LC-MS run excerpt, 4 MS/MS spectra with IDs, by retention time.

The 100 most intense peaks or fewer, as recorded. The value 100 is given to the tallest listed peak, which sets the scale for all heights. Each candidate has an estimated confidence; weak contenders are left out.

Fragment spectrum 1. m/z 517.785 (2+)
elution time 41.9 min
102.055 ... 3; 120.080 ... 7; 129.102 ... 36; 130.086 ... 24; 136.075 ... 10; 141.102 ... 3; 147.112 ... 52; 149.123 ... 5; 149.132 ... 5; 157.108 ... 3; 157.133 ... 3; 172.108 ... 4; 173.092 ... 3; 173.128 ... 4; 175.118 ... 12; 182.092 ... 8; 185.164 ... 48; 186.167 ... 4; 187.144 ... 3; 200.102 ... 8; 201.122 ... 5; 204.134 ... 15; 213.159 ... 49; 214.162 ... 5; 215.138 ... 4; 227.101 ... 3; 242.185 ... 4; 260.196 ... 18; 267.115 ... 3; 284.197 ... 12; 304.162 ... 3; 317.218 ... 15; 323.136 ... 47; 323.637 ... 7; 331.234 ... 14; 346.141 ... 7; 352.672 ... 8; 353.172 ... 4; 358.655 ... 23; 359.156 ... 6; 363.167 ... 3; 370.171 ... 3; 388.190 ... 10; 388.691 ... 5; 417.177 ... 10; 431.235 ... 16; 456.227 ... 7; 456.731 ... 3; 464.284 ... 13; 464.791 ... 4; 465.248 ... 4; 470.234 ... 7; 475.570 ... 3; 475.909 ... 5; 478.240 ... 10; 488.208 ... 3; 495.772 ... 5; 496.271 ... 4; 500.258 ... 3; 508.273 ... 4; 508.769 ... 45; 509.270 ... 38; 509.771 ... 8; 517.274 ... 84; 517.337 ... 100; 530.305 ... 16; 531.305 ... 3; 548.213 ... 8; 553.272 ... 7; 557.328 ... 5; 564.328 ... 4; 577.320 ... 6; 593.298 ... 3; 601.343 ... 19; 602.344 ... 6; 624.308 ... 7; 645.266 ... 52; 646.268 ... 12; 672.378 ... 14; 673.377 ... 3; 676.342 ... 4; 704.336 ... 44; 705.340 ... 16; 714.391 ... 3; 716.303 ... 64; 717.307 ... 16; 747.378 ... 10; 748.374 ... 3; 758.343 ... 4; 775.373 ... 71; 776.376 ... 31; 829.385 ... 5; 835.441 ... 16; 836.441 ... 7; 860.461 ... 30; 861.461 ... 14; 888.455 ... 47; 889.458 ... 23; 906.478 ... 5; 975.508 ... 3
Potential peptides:
* RGYTPEAIK	95%
Formula: C46H75N13O14; Measured neutral mass: 1033.555 Da; Stretches of unproven order: R1-T4, P5-E6
What each peak is: 147.112 (y1 +K) | 260.196 (y2 +I) | 331.234 (y3 +A) | 557.328 (y5 +PE) | 478.240 (b4) | 704.336 (b6 +PE) | 352.672 (b6 2+) | 775.373 (b7 +A) | 388.190 (b7 2+) | 888.455 (b8 +I) | 129.102 (y1-H2O) | 130.086 (y1-NH3) | 242.185 (y2-H2O) | 758.343 (b7-NH3) | 676.342 (a6) | 747.378 (a7) | 860.461 (a8) | 102.055 (immonium E) | 136.075 (immonium Y) | 353.172 (b6 2+ isotope) | 388.691 (b7 2+ isotope) | 705.340 (b6 isotope) | 776.376 (b7 isotope) | 861.461 (a8 isotope) | 889.458 (b8 isotope)

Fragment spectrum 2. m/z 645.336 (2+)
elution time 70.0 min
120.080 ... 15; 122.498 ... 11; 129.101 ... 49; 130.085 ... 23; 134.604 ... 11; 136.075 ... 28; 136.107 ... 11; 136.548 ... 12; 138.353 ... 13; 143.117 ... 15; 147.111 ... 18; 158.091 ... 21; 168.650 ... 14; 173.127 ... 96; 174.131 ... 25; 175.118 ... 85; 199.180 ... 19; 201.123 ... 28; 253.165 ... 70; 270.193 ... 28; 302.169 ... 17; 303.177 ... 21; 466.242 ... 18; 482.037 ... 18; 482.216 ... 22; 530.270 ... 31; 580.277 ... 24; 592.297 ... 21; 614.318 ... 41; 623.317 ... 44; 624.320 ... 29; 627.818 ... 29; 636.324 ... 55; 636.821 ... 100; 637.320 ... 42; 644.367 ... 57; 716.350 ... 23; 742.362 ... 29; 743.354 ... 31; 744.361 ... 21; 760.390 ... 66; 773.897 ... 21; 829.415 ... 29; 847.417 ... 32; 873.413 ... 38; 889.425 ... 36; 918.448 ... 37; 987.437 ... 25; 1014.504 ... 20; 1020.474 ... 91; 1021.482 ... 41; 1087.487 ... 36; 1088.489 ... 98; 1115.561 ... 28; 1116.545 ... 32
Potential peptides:
* LRMEDALNATR	99%
Formula: C52H92N18O18S; Measured neutral mass: 1288.657 Da; Stretches of unproven order: L1-R2, D5-A6, N8-A9
What each peak is: 175.118 (y1 +R) | 760.390 (y7) | 889.425 (y8 +E) | 1020.474 (y9 +M) | 270.193 (b2 +LR) | 530.270 (b4 +ME) | 716.350 (b6 +DA) | 829.415 (b7 +L) | 1014.504 (b9 +NA) | 1115.561 (b10 +T) | 158.091 (y1-NH3) | 743.354 (y7-NH3) | 580.277 (y10-NH3 2+) | 253.165 (b2-NH3) | 636.324 (precursor-H2O 2+) | 636.821 (precursor-NH3 2+) | 637.320 (precursor-NH3 2+ isotope) | 744.361 (y7-NH3 isotope) | 1021.482 (y9 isotope)

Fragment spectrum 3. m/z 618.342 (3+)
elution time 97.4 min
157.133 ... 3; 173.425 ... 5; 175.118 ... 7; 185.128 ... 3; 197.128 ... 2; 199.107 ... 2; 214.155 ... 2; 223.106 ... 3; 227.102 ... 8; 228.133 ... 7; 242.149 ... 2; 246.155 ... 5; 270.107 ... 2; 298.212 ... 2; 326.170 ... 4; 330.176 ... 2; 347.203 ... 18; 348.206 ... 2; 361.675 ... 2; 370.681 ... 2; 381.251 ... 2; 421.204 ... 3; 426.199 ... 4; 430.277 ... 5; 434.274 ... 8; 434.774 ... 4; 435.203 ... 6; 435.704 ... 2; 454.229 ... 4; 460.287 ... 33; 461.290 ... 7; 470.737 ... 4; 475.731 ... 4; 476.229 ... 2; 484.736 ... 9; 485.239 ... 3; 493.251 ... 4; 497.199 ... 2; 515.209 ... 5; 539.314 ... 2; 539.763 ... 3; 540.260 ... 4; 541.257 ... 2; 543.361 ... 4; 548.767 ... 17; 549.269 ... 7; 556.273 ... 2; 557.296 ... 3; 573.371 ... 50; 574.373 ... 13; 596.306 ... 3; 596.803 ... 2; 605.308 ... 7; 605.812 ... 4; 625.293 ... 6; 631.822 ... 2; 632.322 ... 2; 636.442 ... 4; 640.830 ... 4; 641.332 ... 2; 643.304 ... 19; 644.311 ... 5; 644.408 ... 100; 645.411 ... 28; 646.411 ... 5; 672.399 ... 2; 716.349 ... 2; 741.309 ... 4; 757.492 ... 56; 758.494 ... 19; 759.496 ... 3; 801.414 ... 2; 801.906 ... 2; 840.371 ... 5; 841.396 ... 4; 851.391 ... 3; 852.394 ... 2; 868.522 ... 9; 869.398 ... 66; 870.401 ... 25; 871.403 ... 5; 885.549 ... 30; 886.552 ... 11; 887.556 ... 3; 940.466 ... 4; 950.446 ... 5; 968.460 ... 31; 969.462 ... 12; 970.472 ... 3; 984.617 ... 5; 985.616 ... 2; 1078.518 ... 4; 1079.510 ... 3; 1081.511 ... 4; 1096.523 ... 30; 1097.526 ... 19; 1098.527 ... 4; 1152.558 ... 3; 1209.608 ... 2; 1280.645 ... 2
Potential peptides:
* KPGDTGSPEVQIAILTAR	99%
Formula: C80H137N23O27; Protein match: Small ribosomal subunit protein uS15 (rpsO, C0CZS0); Protein positions: 45-62; Taxon: [Clostridium] asparagiforme; Measured neutral mass: 1852.004 Da; Stretches of unproven order: K1-G6
What each peak is: 175.118 (y1 +R) | 246.155 (y2 +A) | 347.203 (y3 +T) | 460.287 (y4 +L) | 573.371 (y5 +I) | 644.408 (y6 +A) | 757.492 (y7 +I) | 885.549 (y8 +Q) | 984.617 (y9 +V) | 556.273 (b6) | 643.304 (b7 +S) | 370.681 (b8 2+ +P) | 869.398 (b9 +E) | 435.203 (b9 2+) | 968.460 (b10 +V) | 484.736 (b10 2+) | 1096.523 (b11 +Q) | 548.767 (b11 2+) | 1209.608 (b12 +I) | 605.308 (b12 2+) | 1280.645 (b13 +A) | 640.830 (b13 2+) | 330.176 (y3-NH3) | 868.522 (y8-NH3) | 434.274 (y8-H2O 2+) | 625.293 (b7-H2O) | 361.675 (b8-H2O 2+) | 851.391 (b9-H2O) | 426.199 (b9-H2O 2+) | 475.731 (b10-H2O 2+) | 1078.518 (b11-H2O) | 539.763 (b11-H2O 2+) | 596.306 (b12-H2O 2+) | 631.822 (b13-H2O 2+) | 940.466 (a10) | 157.133 (int IA-CO) | 185.128 (int IA) | 199.107 (int PE-CO) | 214.155 (int QI-CO) | 227.102 (int PE) | 228.133 (int VQ) | 242.149 (int QI) | 270.107 (int PGD) | 298.212 (int IAI) | 326.170 (int PEV) | 454.229 (int PEVQ) | 515.209 (int PGDTGS) | 348.206 (y3 isotope) | 434.774 (y8-H2O 2+ isotope) | 435.704 (b9 2+ isotope) | 461.290 (y4 isotope) | 476.229 (b10-H2O 2+ isotope) | 485.239 (b10 2+ isotope) | 540.260 (b11-H2O 2+ isotope) | 549.269 (b11 2+ isotope) | 574.373 (y5 isotope) | 596.803 (b12-H2O 2+ isotope) | 605.812 (b12 2+ isotope) | 632.322 (b13-H2O 2+ isotope) | 641.332 (b13 2+ isotope) | 644.311 (b7 isotope) | 645.411 (y6 isotope) | 646.411 (y6 2nd isotope) | 758.494 (y7 isotope) | 759.496 (y7 2nd isotope) | 852.394 (b9-H2O isotope) | 870.401 (b9 isotope) | 871.403 (b9 2nd isotope) | 886.552 (y8 isotope) | 887.556 (y8 2nd isotope) | 969.462 (b10 isotope) | 970.472 (b10 2nd isotope) | 985.616 (y9 isotope) | 1097.526 (b11 isotope) | 1098.527 (b11 2nd isotope)

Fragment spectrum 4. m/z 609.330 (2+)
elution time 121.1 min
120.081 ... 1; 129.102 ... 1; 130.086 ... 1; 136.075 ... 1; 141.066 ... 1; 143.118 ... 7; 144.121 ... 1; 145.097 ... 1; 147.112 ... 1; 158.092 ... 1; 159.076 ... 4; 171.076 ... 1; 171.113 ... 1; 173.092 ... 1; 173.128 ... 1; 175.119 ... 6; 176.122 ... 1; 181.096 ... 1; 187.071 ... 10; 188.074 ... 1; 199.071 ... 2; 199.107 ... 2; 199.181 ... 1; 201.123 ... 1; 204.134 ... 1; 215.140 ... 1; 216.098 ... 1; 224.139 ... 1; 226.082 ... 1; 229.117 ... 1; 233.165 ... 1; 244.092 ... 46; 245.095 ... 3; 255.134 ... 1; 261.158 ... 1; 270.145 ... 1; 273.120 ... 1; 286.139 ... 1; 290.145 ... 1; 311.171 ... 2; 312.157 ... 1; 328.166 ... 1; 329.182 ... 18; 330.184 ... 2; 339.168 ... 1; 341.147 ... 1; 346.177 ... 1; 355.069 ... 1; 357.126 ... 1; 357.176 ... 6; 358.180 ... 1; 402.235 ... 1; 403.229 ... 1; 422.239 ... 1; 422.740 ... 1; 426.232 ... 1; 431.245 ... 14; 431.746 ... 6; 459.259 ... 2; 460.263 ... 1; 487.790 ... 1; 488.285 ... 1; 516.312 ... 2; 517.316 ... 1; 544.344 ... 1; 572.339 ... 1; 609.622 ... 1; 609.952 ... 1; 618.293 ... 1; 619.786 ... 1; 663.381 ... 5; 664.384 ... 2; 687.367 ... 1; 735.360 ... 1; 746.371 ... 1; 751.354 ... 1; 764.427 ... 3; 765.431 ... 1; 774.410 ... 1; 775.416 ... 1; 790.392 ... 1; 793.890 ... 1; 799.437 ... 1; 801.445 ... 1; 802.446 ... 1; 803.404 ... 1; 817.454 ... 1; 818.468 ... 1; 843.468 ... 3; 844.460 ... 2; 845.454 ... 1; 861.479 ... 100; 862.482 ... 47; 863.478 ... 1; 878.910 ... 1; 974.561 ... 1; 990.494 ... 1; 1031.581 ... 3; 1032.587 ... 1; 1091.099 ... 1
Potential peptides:
* DAGIPTFLIDR	99%
Formula: C55H88N14O17; Protein match: D-ribose ABC transporter substrate-binding protein (WMQ36_02005, A0ABV1D021); Protein positions: 153-163; Taxon: Enterocloster hominis; Measured neutral mass: 1216.645 Da; Stretches of unproven order: D1-A2
What each peak is: 175.119 (y1 +R) | 290.145 (y2 +D) | 403.229 (y3 +I) | 516.312 (y4 +L) | 663.381 (y5 +F) | 764.427 (y6 +T) | 861.479 (y7 +P) | 431.245 (y7 2+) | 974.561 (y8 +I) | 487.790 (y8 2+) | 1031.581 (y9 +G) | 187.071 (b2 +DA) | 244.092 (b3 +G) | 357.176 (b4 +I) | 158.092 (y1-NH3) | 273.120 (y2-NH3) | 843.468 (y7-H2O) | 844.460 (y7-NH3) | 422.239 (y7-H2O 2+) | 226.082 (b3-H2O) | 339.168 (b4-H2O) | 159.076 (a2) | 216.098 (a3) | 329.182 (a4) | 143.118 (int GI-CO) | 171.113 (int GI) | 181.096 (int PT-H2O) | 199.107 (int PT) | 201.123 (int ID-CO) | 229.117 (int ID) | 233.165 (int FL-CO) | 261.158 (int FL) | 328.166 (int PTF-H2O) | 346.177 (int PTF) | 459.259 (int IPTF) | 572.339 (int PTFLI) | 687.367 (int PTFLID) | 120.081 (immonium F) | 144.121 (int GI-CO isotope) | 176.122 (y1 isotope) | 188.074 (b2 isotope) | 245.095 (b3 isotope) | 330.184 (a4 isotope) | 358.180 (b4 isotope) | 431.746 (y7 2+ isotope) | 460.263 (int IPTF isotope) | 517.316 (y4 isotope) | 664.384 (y5 isotope) | 765.431 (y6 isotope) | 862.482 (y7 isotope) | 863.478 (y7 2nd isotope) | 1032.587 (y9 isotope)

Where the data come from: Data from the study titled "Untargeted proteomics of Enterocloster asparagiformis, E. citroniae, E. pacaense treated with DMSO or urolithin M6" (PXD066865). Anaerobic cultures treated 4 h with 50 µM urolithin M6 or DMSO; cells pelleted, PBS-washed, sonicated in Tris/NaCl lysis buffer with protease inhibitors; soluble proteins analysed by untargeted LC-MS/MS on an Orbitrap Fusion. The sample: material: cell lysate; treatment: vehicle (DMSO); time: 4 h. Proteolysis was carried out with trypsin. Instrument of acquisition: Orbitrap Fusion.